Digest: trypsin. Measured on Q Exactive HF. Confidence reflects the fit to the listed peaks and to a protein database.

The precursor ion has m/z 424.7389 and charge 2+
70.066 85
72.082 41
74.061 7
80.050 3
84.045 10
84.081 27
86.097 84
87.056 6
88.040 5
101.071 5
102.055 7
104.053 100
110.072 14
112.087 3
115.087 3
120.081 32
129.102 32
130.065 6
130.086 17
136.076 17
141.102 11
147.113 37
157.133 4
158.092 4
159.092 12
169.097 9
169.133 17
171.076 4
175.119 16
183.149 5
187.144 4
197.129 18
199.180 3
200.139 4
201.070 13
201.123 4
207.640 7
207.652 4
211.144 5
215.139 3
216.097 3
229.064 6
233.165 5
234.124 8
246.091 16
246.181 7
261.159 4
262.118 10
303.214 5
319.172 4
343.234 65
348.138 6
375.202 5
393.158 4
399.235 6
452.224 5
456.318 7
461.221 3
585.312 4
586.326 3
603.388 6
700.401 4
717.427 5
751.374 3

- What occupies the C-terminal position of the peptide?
  K (lysine).

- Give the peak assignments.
  M immonium (104.053), P immonium (70.066), L/I immonium (86.097), y3 (343.234), V immonium (72.082), y1 (147.113), F immonium (120.081), y1-H2O (129.102), K-NH3 immonium (84.081), int PV (197.129), int PV-CO (169.133), y1-NH3 (130.086), b2 (246.091), int NF (262.118), int NF-CO (234.124), y4 (456.318), y2 (246.181), b2-NH3 (229.064), y5 (603.388), N immonium (87.056), int NFL (375.202), int LP-CO (183.149), y6 (717.427), int FL-CO (233.165), int LP (211.144), int FL (261.159), b3 (393.158), y6-NH3 (700.401)

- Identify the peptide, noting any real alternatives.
  1) MNFLPVK, probability 0.99

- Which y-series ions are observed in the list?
  y1, y2, y3, y4, y5 and y6.